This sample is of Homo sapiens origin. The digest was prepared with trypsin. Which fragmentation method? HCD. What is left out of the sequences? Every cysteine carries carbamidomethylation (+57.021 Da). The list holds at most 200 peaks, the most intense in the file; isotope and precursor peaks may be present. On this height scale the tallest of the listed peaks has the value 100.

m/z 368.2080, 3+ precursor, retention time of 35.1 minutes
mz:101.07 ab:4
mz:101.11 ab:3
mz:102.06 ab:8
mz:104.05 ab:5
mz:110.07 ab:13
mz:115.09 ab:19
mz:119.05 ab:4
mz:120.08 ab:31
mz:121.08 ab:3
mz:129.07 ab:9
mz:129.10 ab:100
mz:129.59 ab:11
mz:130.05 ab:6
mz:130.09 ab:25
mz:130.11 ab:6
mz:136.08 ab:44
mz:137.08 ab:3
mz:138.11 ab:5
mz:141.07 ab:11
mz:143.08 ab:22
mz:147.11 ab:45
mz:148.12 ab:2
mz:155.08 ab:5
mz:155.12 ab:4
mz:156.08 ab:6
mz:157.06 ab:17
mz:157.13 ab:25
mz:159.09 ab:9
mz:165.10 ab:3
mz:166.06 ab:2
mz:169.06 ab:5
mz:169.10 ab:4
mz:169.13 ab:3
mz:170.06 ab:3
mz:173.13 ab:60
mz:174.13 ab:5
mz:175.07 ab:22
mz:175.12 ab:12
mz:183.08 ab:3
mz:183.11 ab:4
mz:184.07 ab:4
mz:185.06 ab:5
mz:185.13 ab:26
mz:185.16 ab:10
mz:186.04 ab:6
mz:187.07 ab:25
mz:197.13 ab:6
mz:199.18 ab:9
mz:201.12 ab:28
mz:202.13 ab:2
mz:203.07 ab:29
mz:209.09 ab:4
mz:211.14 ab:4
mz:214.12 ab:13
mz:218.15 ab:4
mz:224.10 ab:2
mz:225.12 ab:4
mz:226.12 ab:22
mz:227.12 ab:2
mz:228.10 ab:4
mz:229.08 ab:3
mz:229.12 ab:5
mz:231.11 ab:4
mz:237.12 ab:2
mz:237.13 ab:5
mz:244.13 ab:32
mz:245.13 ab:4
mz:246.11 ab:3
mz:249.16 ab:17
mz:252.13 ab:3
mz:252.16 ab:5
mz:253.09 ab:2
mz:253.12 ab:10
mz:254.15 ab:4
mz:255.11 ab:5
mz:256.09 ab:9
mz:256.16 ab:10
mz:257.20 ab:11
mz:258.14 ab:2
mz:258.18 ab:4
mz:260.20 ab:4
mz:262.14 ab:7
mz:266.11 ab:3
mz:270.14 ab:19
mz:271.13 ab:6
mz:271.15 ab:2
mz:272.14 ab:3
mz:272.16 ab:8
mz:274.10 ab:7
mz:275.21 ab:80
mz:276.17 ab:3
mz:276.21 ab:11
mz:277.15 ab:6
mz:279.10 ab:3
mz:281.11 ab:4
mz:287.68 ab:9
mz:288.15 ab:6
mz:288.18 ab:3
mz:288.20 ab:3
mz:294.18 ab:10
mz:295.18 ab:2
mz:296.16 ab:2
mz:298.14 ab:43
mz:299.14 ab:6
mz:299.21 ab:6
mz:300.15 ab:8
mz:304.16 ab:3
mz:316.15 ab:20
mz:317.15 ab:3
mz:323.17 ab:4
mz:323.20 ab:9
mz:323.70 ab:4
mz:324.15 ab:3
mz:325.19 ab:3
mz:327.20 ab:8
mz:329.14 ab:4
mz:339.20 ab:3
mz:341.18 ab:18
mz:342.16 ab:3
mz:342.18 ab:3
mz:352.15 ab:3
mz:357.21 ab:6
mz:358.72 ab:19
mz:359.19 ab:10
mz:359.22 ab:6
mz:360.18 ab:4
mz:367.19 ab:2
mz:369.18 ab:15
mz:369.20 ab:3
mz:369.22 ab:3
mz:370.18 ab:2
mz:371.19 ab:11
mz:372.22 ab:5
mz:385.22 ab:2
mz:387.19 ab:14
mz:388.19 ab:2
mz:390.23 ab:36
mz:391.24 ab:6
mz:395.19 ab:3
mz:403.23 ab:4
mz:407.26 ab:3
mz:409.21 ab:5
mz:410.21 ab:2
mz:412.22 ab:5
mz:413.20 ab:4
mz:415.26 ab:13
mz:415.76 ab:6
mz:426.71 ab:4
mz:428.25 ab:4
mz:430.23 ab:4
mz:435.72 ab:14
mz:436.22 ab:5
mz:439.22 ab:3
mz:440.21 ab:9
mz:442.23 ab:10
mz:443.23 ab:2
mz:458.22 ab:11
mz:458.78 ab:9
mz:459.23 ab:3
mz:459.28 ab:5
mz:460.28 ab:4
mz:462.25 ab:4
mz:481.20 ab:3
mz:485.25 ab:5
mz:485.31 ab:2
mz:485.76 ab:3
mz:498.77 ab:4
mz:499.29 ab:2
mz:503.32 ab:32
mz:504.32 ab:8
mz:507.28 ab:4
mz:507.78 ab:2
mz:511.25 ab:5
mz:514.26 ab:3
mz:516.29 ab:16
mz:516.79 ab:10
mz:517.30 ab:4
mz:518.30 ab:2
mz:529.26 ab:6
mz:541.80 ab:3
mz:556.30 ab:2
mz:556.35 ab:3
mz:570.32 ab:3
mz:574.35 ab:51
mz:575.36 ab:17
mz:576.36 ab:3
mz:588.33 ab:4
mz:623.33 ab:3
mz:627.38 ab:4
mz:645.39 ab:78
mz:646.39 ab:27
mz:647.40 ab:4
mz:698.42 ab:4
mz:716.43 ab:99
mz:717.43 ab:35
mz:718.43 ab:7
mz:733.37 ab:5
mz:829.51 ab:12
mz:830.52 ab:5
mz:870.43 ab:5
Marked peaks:
147.11	y1
275.21	y2
138.11	y2²⁺
390.23	y3
503.32	y4
252.16	y4²⁺
574.35	y5
287.68	y5²⁺
645.39	y6
323.20	y6²⁺
716.43	y7
358.72	y7²⁺
829.51	y8
415.26	y8²⁺
458.78	y9²⁺
516.29	y10²⁺
187.07	b2
274.10	b3
387.19	b4
458.22	b5
529.26	b6
129.10	y1-H2O
130.09	y1-NH3
257.20	y2-H2O
258.18	y2-NH3
129.59	y2-NH3²⁺
372.22	y3-H2O
485.31	y4-H2O
556.35	y5-H2O
627.38	y6-H2O
698.42	y7-H2O
507.28	y10-H2O²⁺
169.06	b2-H2O
256.09	b3-H2O
440.21	b5-H2O
511.25	b6-H2O
246.11	a3
359.19	a4
430.23	a5
115.09	internal AA-CO
143.08	internal AA
157.13	internal LA-CO
173.13	internal SL-CO
175.07	internal N[Deamidated]S-CO
183.11	internal SL-H2O
185.06	internal N[Deamidated]S-H2O
185.13	internal LA
201.12	internal SL
203.07	internal N[Deamidated]S
214.12	internal AAA
229.12	internal LD
244.13	internal DK
254.15	internal SLA-H2O
256.16	internal LAA
272.16	internal SLA
298.14	internal N[Deamidated]SL-H2O
300.15	internal ALD
316.15	internal N[Deamidated]SL
327.20	internal LAAA
357.21	internal LDK
371.19	internal AALD
428.25	internal ALDK
101.11	immonium K
148.12	y1+i
174.13	internal SL-CO+i
202.13	internal SL+i
245.13	internal DK+i
276.21	y2+i
288.18	y5²⁺+i
299.14	internal N[Deamidated]SL-H2O+i
317.15	internal N[Deamidated]SL+i
323.70	y6²⁺+i
359.22	y7²⁺+i
388.19	b4+i
391.24	y3+i
415.76	y8²⁺+i
459.23	b5+i
459.28	y9²⁺+i
504.32	y4+i
507.78	y10-H2O²⁺+i
516.79	y10²⁺+i
517.30	y10²⁺+2i
575.36	y5+i
576.36	y5+2i
646.39	y6+i
647.40	y6+2i
717.43	y7+i
718.43	y7+2i
830.52	y8+i
Rank 1: AN[Deamidated]SLAAALDKK
Confidence: 99%
Mods: deamidation on N2
Chemical formula: C47H83N13O17
Theoretical neutral mass: 1101.6030 Da
Explained intensity: 69%
Cleavages seen: 10 of 10
From protein: Myosin-3 (MYH3, P11055)
Precursor neutral mass: 1101.602 Da
Residues whose order the peaks leave open: none